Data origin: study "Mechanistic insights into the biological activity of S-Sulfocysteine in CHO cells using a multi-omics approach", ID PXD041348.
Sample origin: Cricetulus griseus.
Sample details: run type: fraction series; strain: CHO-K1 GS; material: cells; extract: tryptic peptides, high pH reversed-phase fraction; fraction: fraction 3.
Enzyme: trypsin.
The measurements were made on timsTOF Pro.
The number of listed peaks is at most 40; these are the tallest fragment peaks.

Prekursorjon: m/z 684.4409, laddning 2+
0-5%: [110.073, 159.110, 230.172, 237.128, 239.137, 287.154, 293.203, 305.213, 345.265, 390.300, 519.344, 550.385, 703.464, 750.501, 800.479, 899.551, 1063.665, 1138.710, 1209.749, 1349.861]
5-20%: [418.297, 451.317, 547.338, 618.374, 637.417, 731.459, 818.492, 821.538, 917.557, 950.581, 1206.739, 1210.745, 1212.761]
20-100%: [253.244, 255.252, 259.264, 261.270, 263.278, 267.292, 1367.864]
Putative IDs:
#1 [TMTpro]-LEALSVK[TMTpro], probability 0.65
#2 [TMTpro]-IEAISVK[TMTpro], probability 0.25
I/L variants: identical fragment masses.
Ion assignments, taking the likeliest candidate: {"305.213": "cleaved tag", "390.300": "a1", "418.297": "b1", "451.317": "y1", "519.344": "a2", "547.338": "b2", "550.385": "y2", "618.374": "b3", "637.417": "y3", "703.464": "a4", "731.459": "b4", "750.501": "y4", "800.479": "b5-18", "818.492": "b5", "821.538": "y5", "899.551": "b6-18", "917.557": "b6", "950.581": "y6", "1367.864": "precursor"}